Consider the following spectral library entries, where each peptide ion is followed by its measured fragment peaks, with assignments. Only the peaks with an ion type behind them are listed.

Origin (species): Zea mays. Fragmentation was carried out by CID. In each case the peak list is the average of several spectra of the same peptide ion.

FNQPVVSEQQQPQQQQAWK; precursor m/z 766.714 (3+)
<pre>
257.124 <6> [int. QQ]
333.187 <8> [y2]
345.136 <7> [int. SEQ]
390.169 <21> [b3]
507.257 <53> [y8 2+]
569.264 <8> [b5-NH3]
586.288 <47> [b5]
635.320 <8> [y10 2+]
643.303 <8> [y5-NH3]
660.337 <22> [y5]
668.329 <15> [b6-NH3]
685.359 <76> [b6]
788.390 <16> [y6]
807.378 <9> [y13 2+]
901.437 <13> [b8]
916.448 <10> [y7]
946.454 <7> [y16-NH3 2+]
954.971 <22> [y16 2+]
1013.502 <100> [y8]
1018.998 <10> [y17 2+]
1029.487 <15> [b9]
1141.557 <5> [y9]
1269.625 <4> [y10]
1285.599 <5> [b11]
</pre>
Match probability: 0.99

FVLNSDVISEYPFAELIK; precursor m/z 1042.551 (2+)
<pre>
247.139 <13> [b2]
360.223 <18> [b3]
373.272 <13> [y3]
416.172 <10> [int. NSDV]
430.186 <13> [int. LNSD]
474.262 <25> [b4]
502.317 <15> [y4]
561.294 <23> [b5]
573.352 <14> [y5]
659.296 <17> [b6-NH3]
676.320 <53> [b6]
747.391 <20> [a7]
757.378 <15> [b7-H2O]
758.360 <40> [b7-NH3]
775.388 <86> [b7]
817.471 <100> [y7]
860.474 <11> [a8]
870.455 <9> [b8-H2O]
871.447 <26> [b8-NH3]
888.469 <64> [b8]
910.959 <8> [y16-NH3 2+]
919.471 <32> [y16 2+]
975.501 <16> [b9]
980.532 <58> [y8]
1033.531 <22> [parent-H2O 2+]
1034.027 <36> [parent-NH3 2+]
1086.528 <10> [b10-H2O]
1104.544 <19> [b10]
1109.574 <28> [y9]
1196.604 <79> [y10]
1267.601 <12> [b11]
1309.687 <43> [y11]
1408.759 <9> [y12]
</pre>
Match probability: 0.99

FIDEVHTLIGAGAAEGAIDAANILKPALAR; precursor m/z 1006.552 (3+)
<pre>
355.268 <12> [int. ILK]
376.180 <12> [b3]
505.227 <38> [b4]
527.326 <100> [y5]
533.837 <17> [y10 2+]
569.355 <34> [y11 2+]
626.859 <14> [y12 2+]
741.339 <35> [b6]
762.879 <15> [b15 2+]
768.495 <35> [y7]
791.386 <23> [b16 2+]
811.956 <16> [y16 2+]
847.468 <13> [y17 2+]
874.437 <19> [b18-H2O 2+]
882.986 <13> [y18 2+]
919.816 <13> [y28 3+]
955.501 <15> [b8]
975.521 <14> [y21 2+]
976.517 <17> [b20 2+]
995.622 <14> [y9]
1000.870 <48> [parent-NH3 3+]
1068.567 <15> [b9]
1069.017 <15> [b22 2+]
1116.552 <15> [b23-H2O 2+]
1125.564 <47> [b10]
1139.138 <20> [y24 2+]
1365.825 <21> [y13]
1395.694 <13> [b14]
</pre>
Match probability: 0.99